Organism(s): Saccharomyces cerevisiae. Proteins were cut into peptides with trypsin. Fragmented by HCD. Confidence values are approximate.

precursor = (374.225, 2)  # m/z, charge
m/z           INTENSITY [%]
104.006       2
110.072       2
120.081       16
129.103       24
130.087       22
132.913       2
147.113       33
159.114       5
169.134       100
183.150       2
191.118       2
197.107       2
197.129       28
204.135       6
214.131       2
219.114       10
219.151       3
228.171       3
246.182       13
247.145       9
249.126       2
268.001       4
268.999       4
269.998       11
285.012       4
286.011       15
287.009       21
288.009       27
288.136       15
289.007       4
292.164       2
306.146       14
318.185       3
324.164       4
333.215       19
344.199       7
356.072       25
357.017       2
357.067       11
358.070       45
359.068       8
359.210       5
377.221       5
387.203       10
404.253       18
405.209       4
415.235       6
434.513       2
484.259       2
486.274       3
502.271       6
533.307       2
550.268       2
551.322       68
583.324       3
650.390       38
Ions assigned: 147.11 [y1], 246.18 [y2], 333.22 [y3], 404.25 [y4], 551.32 [y5], 650.39 [y6], 197.13 [b2], 344.20 [b3], 415.24 [b4], 502.27 [b5], 129.10 [y1-H2O], 130.09 [y1-NH3], 228.17 [y2-H2O], 533.31 [y5-H2O], 484.26 [b5-H2O], 583.32 [b6-H2O], 169.13 [a2], 191.12 [FA-CO internal], 219.11 [FA internal], 219.15 [VF-CO internal], 247.15 [VF internal], 288.14 [FAS-H2O internal], 306.15 [FAS internal], 318.19 [VFA internal], 120.08 [immonium F]
Rank 1: PVFASVK
P(correct): 99%
Modified residues: none
Chemical formula: C36H58N8O9
Calculated mass: 746.4327 Da
Explained intensity: 66%
Bond coverage: 6 of 6
Taxon: Saccharomyces cerevisiae
Observed mass: 746.435 Da
Residues the ladder does not order: none